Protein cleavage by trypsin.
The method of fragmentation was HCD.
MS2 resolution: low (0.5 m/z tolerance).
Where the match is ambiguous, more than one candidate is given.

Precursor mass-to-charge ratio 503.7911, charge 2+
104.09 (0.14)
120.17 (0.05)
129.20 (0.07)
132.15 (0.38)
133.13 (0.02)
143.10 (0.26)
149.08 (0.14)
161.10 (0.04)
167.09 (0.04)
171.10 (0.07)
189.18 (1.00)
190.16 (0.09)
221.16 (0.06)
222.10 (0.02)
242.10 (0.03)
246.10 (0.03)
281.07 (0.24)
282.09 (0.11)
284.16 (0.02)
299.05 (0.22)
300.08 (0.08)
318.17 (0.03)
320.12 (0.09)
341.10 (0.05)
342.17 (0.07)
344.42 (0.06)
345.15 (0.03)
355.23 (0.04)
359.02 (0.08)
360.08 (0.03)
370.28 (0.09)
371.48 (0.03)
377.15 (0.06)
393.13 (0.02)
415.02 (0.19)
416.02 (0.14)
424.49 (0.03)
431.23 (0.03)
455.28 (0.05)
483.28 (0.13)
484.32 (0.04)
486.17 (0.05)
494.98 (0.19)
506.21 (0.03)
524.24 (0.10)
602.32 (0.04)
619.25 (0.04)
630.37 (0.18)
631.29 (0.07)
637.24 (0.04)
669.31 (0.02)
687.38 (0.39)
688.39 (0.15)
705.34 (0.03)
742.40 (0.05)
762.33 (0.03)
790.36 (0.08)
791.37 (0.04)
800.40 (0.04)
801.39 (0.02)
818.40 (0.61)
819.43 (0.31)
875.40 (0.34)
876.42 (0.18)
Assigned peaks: imm(M) 104.09, imm(F) 120.17, y1 132.15, y2-18 171.10, y2 189.18, y3 320.12, a4 342.17, b4 370.28, b4+i 371.48, y4 377.15, a5 455.28, b5 483.28, b5+i 484.32, precursor-18^2 494.98, y5-18 506.21, y5 524.24, y6-18 619.25, b6 630.37, b6+i 631.29, y6 637.24, b7-18 669.31, b7 687.38, b7+i 688.39, b8-18 800.40, b8 818.40, b8+i 819.43, b9 875.40, b9+i 876.42
Likeliest peptide: KAGLLFGMGL
Chance of being right: 99%
Alternatives: -
Formula: C47H79N11O11S | Calculated monoisotopic mass: 1005.5681 Da | Mass error: -0.5 ppm | Explained intensity: 66% | Bonds covered: 6 of 9 | Precursor neutral mass: 1005.568 Da | Specificity: one end was not made by the enzyme | Order not shown by the fragments: K1-L4